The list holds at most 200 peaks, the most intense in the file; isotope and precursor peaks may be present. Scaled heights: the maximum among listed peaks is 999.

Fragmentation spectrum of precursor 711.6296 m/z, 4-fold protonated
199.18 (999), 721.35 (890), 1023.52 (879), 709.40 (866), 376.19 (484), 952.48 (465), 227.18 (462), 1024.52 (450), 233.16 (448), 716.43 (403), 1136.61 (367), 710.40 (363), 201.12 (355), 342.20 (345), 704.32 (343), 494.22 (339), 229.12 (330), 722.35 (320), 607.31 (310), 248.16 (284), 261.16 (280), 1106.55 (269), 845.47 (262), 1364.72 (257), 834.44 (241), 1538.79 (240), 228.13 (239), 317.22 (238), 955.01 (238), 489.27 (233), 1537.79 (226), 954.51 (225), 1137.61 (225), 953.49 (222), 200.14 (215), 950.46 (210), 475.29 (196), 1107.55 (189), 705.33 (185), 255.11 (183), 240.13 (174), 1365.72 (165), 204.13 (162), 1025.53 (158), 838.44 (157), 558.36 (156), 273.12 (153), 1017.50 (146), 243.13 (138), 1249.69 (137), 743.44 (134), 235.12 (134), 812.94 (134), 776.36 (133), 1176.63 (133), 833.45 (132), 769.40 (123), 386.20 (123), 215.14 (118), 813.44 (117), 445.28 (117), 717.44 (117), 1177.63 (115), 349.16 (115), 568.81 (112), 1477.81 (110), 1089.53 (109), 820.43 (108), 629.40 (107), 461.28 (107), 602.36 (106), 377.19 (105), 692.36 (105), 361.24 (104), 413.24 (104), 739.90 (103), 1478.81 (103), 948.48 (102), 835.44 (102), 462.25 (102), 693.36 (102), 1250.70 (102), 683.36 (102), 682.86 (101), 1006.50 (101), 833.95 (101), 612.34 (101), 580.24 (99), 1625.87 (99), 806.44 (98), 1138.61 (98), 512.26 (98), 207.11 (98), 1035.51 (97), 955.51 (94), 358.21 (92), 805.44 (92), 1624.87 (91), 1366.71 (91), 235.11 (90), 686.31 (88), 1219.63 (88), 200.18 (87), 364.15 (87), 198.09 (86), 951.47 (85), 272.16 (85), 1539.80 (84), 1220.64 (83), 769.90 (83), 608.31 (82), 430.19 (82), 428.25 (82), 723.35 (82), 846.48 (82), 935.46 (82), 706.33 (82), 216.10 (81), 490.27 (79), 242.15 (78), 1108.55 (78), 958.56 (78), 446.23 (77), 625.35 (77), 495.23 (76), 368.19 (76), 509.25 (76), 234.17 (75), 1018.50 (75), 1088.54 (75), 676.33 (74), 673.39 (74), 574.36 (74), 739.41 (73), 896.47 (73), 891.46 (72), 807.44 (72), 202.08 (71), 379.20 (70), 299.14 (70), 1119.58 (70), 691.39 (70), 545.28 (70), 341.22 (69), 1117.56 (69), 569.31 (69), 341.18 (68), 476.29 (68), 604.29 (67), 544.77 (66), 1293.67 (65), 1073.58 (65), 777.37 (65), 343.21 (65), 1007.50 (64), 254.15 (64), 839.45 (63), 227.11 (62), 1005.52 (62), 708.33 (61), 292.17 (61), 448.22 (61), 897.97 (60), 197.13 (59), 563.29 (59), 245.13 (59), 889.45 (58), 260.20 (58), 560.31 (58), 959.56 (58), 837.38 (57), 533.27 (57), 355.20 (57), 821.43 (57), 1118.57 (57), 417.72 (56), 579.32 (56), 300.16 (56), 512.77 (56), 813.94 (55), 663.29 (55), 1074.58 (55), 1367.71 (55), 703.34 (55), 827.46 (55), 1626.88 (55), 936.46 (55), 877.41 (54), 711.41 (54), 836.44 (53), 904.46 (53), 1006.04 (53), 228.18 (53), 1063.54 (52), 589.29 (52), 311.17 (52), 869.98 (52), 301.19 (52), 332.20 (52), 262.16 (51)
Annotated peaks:
ion	m/z
b6	721.35
y9	1023.52
y6	709.40
internal-FLD	376.19
y8	952.48
y9+i	1024.52
internal-IF-CO	233.16
y10	1136.61
y6+i	710.40
internal-DI-CO	201.12
internal-LDL	342.20
b6-NH3	704.32
b4	494.22
internal-DI	229.12
b6+i	722.35
b5	607.31
y2	248.16
internal-IF	261.16
b11	1106.55
y12	1364.72
b7	834.44
internal-IN	228.13
internal-IFLD	489.27
y10+i	1137.61
y8+i	953.49
internal-IN-CO	200.14
y4	475.29
b11+i	1107.55
b6-NH3+i	705.33
y12+i	1365.72
y9+2i	1025.53
y7	838.44
internal-GGSA	273.12
b10-H2O	1017.50
y11	1249.69
internal-PH	235.12
y14^2	812.94
internal-IT	215.14
y14^2+i	813.44
internal-PHN	349.16
y10^2	568.81
y13	1477.81
b11-NH3	1089.53
y7-H2O	820.43
internal-FLD+i	377.19
y3	361.24
internal-DLLA	413.24
y13^2+i	739.90
y13+i	1478.81
b9	948.48
b7+i	835.44
internal-PHNI	462.25
y11+i	1250.70
y12^2+i	683.36
y12^2	682.86
y9-NH3	1006.50
y5	612.34
y14+i	1625.87
a7	806.44
y10+2i	1138.61
y9^2	512.26
b10	1035.51
y14	1624.87
y12+2i	1366.71
b12	1219.63
internal-GSA-H2O	198.09
internal-SAI	272.16
b12+i	1220.64
b5+i	608.31
b6+2i	723.35
y8-NH3	935.46
b6-NH3+2i	706.33
internal-GSA	216.10
internal-IFLD+i	490.27
b11+2i	1108.55
b8^2	446.23
y11^2	625.35
b4+i	495.23
b10-H2O^2	509.25
internal-IF-CO+i	234.17
b10-H2O+i	1018.50
b11-H2O	1088.54
y13^2	739.41
b8	891.46
a7+i	807.44
internal-GGS	202.08
b3	379.20
y10-NH3	1119.58
y6-H2O	691.39
internal-INI	341.22
y10^2+i	569.31
y4+i	476.29
b11-H2O^2	544.77
internal-LDL+i	343.21
y9-NH3+i	1007.50
internal-SAI-H2O	254.15
y7+i	839.45
b2	292.17
internal-IT-H2O	197.13
internal-PHNIT	563.29
y6^2	355.20
y7-H2O+i	821.43
b7^2	417.72
a5	579.32
y9^2+i	512.77
y14^2+2i	813.94
y12+3i	1367.71
b6-H2O	703.34
y14+2i	1626.88
y8-NH3+i	936.46
y6+2i	711.41
b7+2i	836.44
b5-H2O	589.29
internal-AIF	332.20
internal-IF+i	262.16
Proposed sequence: KYSDINIGGSAIFLDLLANEPHNITK 99%
PTMs: none
Backbone bonds with an ion: 23 of 25
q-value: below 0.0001
Source protein: NAD dependent epimerase/dehydratase (VSAL_I3029, B6EHD6)
Residues: 98-123
Observed mass: 2842.489 Da
Stretches of unproven order: K1-Y2, T25-K26
Probable co-eluting peptide: LIIEKPFGYDLESALQLGK, charge 3, m/z 712.07; its peaks: y2 204.13, b2 227.18, y3 317.22, y4 445.28, y5 558.36, y6 629.40, y7 716.43, y8 845.47, y9 958.56, y10 1073.58, b10 1176.63, y12 1293.67, y14 1537.79

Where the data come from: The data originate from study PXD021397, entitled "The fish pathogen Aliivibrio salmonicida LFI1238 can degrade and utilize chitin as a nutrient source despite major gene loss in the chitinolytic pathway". Sample: Aliivibrio salmonicida LFI1238. Recorded for this sample: strain: LFI1238; medium: minimal medium with 1% beta-chitin as sole carbon source; time: mid-exponential phase. The peptides come from proteins digested with trypsin. Instrument and fragmentation method: Q Exactive, HCD.